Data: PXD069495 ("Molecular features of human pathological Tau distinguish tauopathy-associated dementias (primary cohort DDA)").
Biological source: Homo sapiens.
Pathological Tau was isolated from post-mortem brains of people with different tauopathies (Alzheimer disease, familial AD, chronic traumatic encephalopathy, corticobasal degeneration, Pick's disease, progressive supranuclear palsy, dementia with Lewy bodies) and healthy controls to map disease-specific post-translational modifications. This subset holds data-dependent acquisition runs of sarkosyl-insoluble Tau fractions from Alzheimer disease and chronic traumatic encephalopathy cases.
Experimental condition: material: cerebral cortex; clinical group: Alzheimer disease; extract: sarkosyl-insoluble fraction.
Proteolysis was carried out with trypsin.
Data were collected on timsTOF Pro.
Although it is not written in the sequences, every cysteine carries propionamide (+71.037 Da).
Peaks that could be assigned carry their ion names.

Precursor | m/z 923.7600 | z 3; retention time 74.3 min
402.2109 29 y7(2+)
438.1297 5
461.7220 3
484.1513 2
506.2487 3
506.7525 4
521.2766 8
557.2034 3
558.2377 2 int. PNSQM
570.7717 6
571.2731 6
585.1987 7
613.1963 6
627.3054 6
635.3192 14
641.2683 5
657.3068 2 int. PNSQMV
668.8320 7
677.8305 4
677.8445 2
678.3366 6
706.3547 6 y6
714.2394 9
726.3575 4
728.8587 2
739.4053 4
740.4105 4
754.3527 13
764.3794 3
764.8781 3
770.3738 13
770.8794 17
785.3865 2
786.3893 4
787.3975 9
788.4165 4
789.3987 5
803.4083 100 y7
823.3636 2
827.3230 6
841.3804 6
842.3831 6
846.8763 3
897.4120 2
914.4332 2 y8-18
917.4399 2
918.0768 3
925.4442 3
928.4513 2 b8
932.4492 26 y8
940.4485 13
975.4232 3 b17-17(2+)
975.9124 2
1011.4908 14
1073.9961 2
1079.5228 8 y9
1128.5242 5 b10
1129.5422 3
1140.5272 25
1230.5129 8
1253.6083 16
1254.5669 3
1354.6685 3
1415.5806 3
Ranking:
- AYHEQLSVAEITSSCFEPNSQMVK: 90%
PTMs: only the fixed ones | Chemical formula: C119H185N31O41S2 | Cleavages seen: 6 of 23 | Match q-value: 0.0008 | Organism: Homo sapiens | Order not shown by the fragments: A1-V8, A9-E10, I11-C15, N19-K24